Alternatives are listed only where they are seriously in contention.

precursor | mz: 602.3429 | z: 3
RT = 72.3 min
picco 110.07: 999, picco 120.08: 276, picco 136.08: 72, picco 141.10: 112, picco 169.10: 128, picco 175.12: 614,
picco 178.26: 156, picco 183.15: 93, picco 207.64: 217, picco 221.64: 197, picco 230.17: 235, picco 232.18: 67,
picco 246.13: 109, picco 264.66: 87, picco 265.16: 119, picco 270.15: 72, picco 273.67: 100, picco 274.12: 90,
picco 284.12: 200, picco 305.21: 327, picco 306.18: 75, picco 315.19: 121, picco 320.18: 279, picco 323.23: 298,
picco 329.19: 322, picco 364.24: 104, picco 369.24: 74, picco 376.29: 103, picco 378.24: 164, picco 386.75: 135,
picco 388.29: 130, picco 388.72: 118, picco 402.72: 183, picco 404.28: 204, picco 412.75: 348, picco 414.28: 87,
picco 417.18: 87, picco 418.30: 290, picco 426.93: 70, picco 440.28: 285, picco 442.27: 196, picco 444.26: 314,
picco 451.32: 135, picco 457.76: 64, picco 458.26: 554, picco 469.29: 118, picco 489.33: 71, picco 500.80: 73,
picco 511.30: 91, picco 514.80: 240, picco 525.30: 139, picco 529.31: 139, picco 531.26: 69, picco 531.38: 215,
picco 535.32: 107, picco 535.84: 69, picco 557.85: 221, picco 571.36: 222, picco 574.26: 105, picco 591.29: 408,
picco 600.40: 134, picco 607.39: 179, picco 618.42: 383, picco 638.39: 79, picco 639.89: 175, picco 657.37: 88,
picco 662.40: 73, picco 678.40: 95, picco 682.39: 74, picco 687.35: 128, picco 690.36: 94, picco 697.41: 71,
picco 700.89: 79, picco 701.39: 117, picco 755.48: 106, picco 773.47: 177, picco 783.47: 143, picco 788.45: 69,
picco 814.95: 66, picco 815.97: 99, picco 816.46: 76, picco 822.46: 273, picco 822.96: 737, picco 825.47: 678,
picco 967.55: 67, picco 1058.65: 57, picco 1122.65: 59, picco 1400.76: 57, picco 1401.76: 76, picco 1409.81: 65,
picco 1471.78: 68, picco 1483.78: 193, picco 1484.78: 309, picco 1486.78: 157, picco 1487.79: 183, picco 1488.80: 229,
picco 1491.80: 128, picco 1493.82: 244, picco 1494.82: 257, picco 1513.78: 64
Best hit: [+304.2071]-LLSHC[+57.0215]LLVTM[+15.9949]AAR
P(correct): 99%
PTMs: a TMTpro tag on the N-terminus, carbamidomethylation on C5 and oxidation on M10
Calculated mass: 1804.0024 Da
Explained intensity: 24%
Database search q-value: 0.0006
Precursor neutral mass: 1804.007 Da
Fragment matches: 175.12 = y1 | 418.30 = b1 | 531.38 = b2 | 618.42 = b3 | 755.48 = b4 | 378.24 = b4++ | 458.26 = b5++ | 514.80 = b6++ | 600.40 = b3-H2O | 369.24 = b4-H2O++ | 662.40 = b9-H2O++ | 110.07 = immonium H | 305.21 = whole tag

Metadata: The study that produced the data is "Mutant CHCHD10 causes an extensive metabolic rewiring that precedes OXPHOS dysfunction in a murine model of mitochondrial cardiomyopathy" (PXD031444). Organism(s): Mus musculus. The sample: material: heart. Protein digestion was performed with trypsin. Instrument: Orbitrap Fusion Lumos (fragmentation by HCD).